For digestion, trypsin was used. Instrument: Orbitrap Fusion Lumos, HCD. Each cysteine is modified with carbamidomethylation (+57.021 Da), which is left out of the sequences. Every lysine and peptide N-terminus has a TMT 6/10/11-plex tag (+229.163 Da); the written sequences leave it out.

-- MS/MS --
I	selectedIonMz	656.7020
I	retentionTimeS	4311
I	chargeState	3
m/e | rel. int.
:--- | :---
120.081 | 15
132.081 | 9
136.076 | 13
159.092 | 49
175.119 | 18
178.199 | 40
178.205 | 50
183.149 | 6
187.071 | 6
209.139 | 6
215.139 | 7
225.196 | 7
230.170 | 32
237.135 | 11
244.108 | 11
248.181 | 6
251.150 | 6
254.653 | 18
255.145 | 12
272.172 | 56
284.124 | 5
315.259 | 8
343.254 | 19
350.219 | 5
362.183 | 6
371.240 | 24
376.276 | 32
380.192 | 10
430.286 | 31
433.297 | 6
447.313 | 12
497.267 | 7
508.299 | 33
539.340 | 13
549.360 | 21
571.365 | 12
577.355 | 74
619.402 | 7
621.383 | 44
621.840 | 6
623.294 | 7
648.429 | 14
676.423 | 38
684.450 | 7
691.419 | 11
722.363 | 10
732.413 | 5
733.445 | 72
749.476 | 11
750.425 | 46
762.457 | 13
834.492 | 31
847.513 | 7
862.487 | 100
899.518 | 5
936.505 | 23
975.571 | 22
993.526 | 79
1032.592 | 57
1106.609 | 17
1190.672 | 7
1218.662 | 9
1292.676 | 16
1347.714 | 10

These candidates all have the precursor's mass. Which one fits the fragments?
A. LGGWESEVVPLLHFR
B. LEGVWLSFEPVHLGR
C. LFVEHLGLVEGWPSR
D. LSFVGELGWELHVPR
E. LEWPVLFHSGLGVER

The answer is D, LSFVGELGWELHVPR. Matched ions (b and y): 2 for A, 2 for B, 2 for C, 22 for D and 2 for E.

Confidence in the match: 0.99
Fragment ions:
ion	m/z
imm(F)	120.081
imm(W)	159.092
y1	175.119
int(GE)	187.071
int(HV-CO)	209.139
cleaved tag	230.170
int(HV)	237.135
int(GW)	244.108
int(LH)	251.150
y4^2+	254.653
y2-NH3	255.145
y2	272.172
a1	315.259
b1	343.254
int(LHV)	350.219
int(ELH-H2O)	362.183
y3	371.240
int(ELH)	380.192
b2	430.286
y8^2+	497.267
y4	508.299
a3	549.360
b3	577.355
y5	621.383
a4	648.429
b4	676.423
y6-H2O	732.413
b5	733.445
y6	750.425
a6	834.492
b6	862.487
y7	936.505
b7	975.571
y8	993.526
b8	1032.592
y9	1106.609
a9	1190.672
b9	1218.662
y11	1292.676
b10	1347.714